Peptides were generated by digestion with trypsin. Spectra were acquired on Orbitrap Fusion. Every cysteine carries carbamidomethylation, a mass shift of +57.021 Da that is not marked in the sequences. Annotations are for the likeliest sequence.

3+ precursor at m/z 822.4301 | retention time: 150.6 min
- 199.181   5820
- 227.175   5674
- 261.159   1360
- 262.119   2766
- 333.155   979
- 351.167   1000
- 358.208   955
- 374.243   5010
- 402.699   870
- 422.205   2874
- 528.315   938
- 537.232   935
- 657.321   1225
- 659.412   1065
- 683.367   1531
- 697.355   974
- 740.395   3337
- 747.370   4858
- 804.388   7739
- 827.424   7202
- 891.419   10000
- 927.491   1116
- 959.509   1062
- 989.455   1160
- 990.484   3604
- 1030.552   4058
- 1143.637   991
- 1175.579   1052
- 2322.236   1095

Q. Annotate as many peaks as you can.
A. [(351.17, "y3"), (422.21, "y4"), (537.23, "y5"), (747.37, "y7"), (804.39, "y8"), (402.70, "y8^2+"), (891.42, "y9"), (990.48, "y10"), (1175.58, "y12"), (227.18, "b2"), (374.24, "b3"), (659.41, "b6"), (959.51, "b9"), (1030.55, "b10"), (1143.64, "b11"), (358.21, "y4-CH4SO"), (683.37, "y7-CH4SO"), (740.40, "y8-CH4SO"), (827.42, "y9-CH4SO"), (199.18, "a2"), (261.16, "internal IF"), (262.12, "internal FN"), (333.16, "internal FNA")]

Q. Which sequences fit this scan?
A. LIFLTAGDQALFNAVSGPLDAM(ox)GK (prob. 0.99)

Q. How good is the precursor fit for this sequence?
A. Calculated m/z 822.4297 implies an error of +0.5 ppm.

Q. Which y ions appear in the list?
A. y3, y4, y5, y7, y8, y9, y10 and y12.

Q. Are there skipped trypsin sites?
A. No.

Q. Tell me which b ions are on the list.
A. b2, b3, b6, b9, b10 and b11.